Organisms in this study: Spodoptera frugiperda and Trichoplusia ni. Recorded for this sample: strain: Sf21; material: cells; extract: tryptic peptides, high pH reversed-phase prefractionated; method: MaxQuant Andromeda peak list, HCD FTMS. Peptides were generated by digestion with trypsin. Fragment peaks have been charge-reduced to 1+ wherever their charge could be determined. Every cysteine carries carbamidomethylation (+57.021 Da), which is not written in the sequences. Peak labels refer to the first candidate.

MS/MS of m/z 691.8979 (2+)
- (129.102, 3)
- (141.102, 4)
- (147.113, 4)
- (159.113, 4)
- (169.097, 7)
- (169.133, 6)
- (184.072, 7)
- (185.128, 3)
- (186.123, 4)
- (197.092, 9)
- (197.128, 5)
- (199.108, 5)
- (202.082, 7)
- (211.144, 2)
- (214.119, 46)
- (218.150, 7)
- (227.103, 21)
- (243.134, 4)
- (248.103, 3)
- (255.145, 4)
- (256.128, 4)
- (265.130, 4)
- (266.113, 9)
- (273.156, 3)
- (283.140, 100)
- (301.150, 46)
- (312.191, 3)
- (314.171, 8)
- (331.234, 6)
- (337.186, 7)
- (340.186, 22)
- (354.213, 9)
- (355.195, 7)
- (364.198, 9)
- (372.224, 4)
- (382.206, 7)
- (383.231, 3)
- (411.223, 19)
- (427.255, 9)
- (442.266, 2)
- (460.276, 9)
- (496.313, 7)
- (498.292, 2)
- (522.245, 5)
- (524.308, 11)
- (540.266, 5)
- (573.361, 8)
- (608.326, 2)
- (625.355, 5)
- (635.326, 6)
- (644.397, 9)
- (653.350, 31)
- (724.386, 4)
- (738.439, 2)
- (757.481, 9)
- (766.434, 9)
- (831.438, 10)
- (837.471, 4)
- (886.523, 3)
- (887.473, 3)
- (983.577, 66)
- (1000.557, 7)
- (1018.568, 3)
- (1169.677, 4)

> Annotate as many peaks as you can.
129.102 y1-H2O+, 147.113 y1+, 169.133 int. VP-CO, 184.072 int. NS-H2O, 185.128 int. IA, 186.123 a2+, 197.092 b2-NH3+, 197.128 int. VP, 199.108 int. PE-CO, 202.082 int. NS, 214.119 b2+, 218.150 y2+, 227.103 int. PE, 243.134 int. EI, 273.156 a3+, 283.140 b3-H2O+, 301.150 b3+, 314.171 int. EIA, 331.234 y3+, 340.186 int. PEI, 382.206 b4-H2O+, 411.223 int. PEIA, 427.255 int. EIAL, 442.266 y4-H2O+, 460.276 y4+, 524.308 int. PEIAL, 573.361 y5+, 644.397 y6+, 653.350 int. PEIALE, 757.481 y7+, 886.523 y8+, 983.577 y9+, 1169.677 y11+

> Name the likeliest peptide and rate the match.
VNSVPEIALEIAK [99%]